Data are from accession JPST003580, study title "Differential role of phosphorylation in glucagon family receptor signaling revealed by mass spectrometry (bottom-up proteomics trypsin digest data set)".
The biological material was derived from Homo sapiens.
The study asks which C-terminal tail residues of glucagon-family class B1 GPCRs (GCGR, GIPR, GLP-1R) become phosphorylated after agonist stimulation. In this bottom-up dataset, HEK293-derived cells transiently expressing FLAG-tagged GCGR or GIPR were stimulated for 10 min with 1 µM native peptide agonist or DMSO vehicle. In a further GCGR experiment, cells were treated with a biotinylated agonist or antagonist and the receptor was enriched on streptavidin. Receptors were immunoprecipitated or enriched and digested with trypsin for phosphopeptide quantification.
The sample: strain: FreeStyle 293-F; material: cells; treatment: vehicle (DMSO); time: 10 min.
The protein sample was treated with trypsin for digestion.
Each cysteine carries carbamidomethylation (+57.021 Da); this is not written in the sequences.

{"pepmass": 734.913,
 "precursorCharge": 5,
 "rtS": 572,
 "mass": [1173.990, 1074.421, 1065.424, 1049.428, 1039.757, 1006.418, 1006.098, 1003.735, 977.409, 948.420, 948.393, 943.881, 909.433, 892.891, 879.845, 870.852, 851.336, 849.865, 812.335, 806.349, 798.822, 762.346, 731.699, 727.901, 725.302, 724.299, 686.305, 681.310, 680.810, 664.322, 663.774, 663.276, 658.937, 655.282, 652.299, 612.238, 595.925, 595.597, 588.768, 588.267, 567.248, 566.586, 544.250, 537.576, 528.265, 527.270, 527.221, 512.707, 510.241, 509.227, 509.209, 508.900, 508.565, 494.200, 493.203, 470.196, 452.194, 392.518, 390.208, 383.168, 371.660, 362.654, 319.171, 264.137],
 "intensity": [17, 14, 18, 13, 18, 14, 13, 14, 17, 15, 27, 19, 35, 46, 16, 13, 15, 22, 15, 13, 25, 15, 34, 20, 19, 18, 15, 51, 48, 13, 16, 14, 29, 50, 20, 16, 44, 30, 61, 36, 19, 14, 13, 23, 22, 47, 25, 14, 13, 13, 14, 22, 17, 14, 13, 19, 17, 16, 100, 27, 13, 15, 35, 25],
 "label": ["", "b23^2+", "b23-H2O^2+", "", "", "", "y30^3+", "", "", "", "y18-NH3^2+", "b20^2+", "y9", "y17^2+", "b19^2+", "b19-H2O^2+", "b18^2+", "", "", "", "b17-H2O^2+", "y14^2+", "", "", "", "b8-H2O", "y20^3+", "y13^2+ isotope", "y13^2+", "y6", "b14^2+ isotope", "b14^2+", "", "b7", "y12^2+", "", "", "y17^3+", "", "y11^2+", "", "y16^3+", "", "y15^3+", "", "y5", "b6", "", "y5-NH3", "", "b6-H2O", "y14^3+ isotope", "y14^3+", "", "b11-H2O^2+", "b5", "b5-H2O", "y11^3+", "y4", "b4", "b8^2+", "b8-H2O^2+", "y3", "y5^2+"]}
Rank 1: HGSTSGQSSSSGQHDSSSGQSSSYGQHESASHHASGR
Posterior probability: 99%
Modifications: none
Intensity explained: 68%
Bonds covered: 21 of 36
Residues the ladder does not order: H1-T4, S9-H14, D15-S17, H27-E28, S29-S31, S35-R37